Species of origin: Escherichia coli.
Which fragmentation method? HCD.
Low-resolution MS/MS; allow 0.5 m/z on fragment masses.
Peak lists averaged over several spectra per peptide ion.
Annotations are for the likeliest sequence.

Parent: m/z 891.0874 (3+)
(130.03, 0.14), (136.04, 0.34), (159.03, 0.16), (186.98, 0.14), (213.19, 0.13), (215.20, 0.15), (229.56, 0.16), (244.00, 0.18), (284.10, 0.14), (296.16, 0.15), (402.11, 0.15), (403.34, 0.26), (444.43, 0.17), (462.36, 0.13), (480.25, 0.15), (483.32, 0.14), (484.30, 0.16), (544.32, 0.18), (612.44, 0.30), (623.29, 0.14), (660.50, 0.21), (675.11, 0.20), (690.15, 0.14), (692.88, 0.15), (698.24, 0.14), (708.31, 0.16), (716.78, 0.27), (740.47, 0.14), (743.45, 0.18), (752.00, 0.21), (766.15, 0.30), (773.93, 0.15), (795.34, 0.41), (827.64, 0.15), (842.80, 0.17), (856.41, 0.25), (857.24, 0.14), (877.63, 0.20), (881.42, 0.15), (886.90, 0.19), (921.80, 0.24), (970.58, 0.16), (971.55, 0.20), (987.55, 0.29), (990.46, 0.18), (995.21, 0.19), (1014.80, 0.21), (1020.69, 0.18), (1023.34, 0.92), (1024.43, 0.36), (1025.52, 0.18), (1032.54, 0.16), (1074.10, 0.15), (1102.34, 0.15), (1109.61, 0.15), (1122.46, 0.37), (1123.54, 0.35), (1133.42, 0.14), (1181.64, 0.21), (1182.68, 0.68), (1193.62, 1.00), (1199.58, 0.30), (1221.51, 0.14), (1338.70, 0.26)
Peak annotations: 708.31 is y_6, 795.34 is y_7 +S, 1023.34 is y_9 +DL, 1122.46 is y_10 +V, 1221.51 is y_11 +V, 484.30 is b_4, 612.44 is b_5 +Q, 743.45 is b_6 +M, 856.41 is b_7 +L, 971.55 is b_8 +N[+0.9840], 1182.68 is b_11-H2O, 130.03 is y_1-NH3 or b_2^2, 136.04 is imm(Y), 857.24 is b_7 iso1, 1024.43 is y_9 iso1
Top hit: KEILQMLN[+0.9840]DGGYSVVDLSDDEMAK
Estimated confidence: 90%
Modified residues: deamidation on N8 | Molecular formula: C113H183N27O43S2 | Calculated mass: 2670.2405 Da | Share of listed intensity explained: 33% | Cleavages seen: 10 of 23 | Species: Escherichia coli